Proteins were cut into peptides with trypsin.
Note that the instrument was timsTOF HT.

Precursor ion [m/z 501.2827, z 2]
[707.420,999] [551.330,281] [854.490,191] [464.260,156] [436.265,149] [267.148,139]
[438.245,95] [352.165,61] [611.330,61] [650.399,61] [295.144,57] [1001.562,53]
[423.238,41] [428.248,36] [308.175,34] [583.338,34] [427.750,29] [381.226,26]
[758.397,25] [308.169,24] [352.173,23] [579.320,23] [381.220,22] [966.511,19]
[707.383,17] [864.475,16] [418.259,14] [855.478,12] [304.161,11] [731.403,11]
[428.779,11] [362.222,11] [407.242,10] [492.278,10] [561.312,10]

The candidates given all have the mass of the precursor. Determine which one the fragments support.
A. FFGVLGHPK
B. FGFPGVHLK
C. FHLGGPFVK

A. Count the b and y ions that match: 10 for A, 4 for B and 2 for C.

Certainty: 0.99
Assigned peaks: 381.226 y3 | 438.245 y4 | 551.330 y5 | 650.399 y6 | 707.420 y7 | 854.490 y8 | 427.750 y8++ | 295.144 b2 | 352.165 b3 | 758.397 b7 | 267.148 a2 | 492.278 p-H2O++ | 1001.562 p | 308.169 int LGH | 407.242 int VLGH